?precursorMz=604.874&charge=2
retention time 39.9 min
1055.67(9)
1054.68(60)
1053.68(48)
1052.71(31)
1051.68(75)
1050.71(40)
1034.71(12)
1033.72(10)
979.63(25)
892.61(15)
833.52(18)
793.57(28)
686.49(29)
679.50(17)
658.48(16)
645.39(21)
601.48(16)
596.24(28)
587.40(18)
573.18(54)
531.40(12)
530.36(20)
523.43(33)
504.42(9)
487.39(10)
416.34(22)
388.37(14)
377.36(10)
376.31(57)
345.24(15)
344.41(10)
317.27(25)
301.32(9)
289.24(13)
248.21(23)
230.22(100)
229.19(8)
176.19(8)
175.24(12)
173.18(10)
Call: (+229.16)-SVNGVFK(+229.16), secure
PTMs: a TMT 6/10/11-plex tag on the N-terminus and a TMT 6/10/11-plex tag on K7
Molecular formula: C50[13C]8H95N11[15N]2O14
Bonds covered: 6 of 6
Neutral mass: 1207.733 Da
Peaks accounted for:
ion	m/z
y1 +K(+229.16)	376.31
y2 +F	523.43
y4 +GV	679.50
y5 +N	793.57
y6 +V	892.61
b1 +(+229.16)-S	317.27
b2 +V	416.34
b3 +N	530.36
b4 +G	587.40
b5 +V	686.49
b6 +F	833.52
a1	289.24
a2	388.37
a5	658.48
prec-18^2+	596.24
y1 iso1	377.36

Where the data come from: Sample species: Homo sapiens. Protease: trypsin. Acquired on Orbitrap Fusion with HCD. Expect fragment mass errors of up to 0.5 m/z.